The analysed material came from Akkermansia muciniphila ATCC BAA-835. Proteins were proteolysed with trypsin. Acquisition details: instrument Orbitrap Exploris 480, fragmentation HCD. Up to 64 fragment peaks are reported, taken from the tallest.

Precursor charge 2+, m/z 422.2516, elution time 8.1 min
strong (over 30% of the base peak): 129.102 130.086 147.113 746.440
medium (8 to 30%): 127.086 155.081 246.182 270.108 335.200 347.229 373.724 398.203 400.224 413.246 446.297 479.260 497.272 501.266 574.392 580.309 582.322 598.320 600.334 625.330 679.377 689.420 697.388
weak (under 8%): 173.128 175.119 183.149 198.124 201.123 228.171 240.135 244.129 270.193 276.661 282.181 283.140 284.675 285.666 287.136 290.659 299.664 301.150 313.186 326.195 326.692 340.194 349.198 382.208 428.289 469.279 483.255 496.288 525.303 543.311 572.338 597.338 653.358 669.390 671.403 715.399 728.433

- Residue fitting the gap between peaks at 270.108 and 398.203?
  A difference of 128.095 is observed; it matches lysine (K), residue mass 128.095.

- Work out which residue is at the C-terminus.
  The residue is lysine (K).

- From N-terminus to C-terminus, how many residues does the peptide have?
  Its length is 8 residues.

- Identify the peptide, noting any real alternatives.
  PGDKVTVK
Certainty: secure, 99%

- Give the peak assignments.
  746.440 y7; 129.102 y1-H2O; 147.113 y1; 130.086 y1-NH3; 697.388 b7; 398.203 b4; 689.420 y6; 479.260 b5-H2O; 497.272 b5; 598.320 b6; 580.309 b6-H2O; 679.377 b7-H2O; 347.229 y3; 413.246 precursor-H2O++; 270.108 b3; 574.392 y5; 246.182 y2; 155.081 b2; 446.297 y4; 373.724 y7++; 127.086 a2; 728.433 y7-H2O; 669.390 a7; 340.194 b7-H2O++; 428.289 y4-H2O; 299.664 b6++; 469.279 a5; 301.150 int. GDK; 244.129 int. DK; 173.128 int. VT-CO; 240.135 b5-H2O++; 349.198 b7++; 290.659 b6-H2O++; 228.171 y2-H2O; 671.403 y6-H2O; 201.123 int. VT

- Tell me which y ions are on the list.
  y1, y2, y3, y4, y5, y6 and y7.